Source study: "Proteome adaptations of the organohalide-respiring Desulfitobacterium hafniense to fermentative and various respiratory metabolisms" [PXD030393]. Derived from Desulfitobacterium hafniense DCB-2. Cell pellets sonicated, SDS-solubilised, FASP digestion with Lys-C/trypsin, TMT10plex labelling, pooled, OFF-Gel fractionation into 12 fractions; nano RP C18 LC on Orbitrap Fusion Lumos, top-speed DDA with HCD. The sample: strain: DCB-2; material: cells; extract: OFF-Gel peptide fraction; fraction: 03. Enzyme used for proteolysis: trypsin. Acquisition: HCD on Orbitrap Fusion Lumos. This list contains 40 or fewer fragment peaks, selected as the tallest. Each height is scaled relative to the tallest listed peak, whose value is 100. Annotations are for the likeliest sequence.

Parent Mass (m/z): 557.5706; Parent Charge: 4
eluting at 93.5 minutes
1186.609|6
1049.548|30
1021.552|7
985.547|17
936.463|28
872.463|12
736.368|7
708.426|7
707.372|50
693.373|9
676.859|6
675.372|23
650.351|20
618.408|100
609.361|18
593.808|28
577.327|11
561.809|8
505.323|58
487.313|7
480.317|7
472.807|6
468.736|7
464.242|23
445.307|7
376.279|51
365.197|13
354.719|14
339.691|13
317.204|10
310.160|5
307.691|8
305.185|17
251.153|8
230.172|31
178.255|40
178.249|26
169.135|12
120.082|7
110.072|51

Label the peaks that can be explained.
376.28 -> y(1)+; 505.32 -> y(2)+; 618.41 -> y(3)+; 317.20 -> b(1)+; 464.24 -> b(2)+; 577.33 -> b(3)+; 936.46 -> b(6)+; 1049.55 -> b(7)+; 1186.61 -> b(8)+; 593.81 -> b(8)++; 650.35 -> b(9)++; 707.37 -> b(10)++; 487.31 -> y(2)-H2O+; 872.46 -> b(6)-CH4SO+; 985.55 -> b(7)-CH4SO+; 1021.55 -> a(7)+; 251.15 -> internal IH; 365.20 -> internal HLN; 110.07 -> immonium H; 230.17 -> cleaved tag

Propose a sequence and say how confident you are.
{"[TMT6plex]-SM[Oxidation]ITEEIHLNPVLEK[TMT6plex]": "99%"}